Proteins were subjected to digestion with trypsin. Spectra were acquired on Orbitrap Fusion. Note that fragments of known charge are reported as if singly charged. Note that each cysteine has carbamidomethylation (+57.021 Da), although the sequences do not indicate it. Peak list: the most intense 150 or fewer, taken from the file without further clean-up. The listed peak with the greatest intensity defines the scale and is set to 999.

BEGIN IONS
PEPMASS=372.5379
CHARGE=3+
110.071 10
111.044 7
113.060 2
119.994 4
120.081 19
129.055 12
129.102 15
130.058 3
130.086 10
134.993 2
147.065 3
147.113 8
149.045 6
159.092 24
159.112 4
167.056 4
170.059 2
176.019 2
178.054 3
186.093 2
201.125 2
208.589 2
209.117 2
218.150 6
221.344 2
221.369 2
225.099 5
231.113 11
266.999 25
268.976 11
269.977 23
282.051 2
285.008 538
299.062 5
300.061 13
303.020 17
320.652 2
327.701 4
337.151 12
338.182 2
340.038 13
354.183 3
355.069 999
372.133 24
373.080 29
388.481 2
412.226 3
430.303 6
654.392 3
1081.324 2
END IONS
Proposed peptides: {"QFWSHLVAK": 0.60}
Precursor neutral mass: 1114.592 Da
Identified fragments: 110.071: Imm-H | 120.081: Imm-F | 129.102: y1-H2O+ | 130.086: y1-NH3+ | 147.113: y1+ | 159.092: Imm-W | 159.112: y3++ | 201.125: y2-NH3+ | 218.150: y2+ | 327.701: y6++ | 412.226: y7-NH3++ | 430.303: y4+ | 654.392: y6+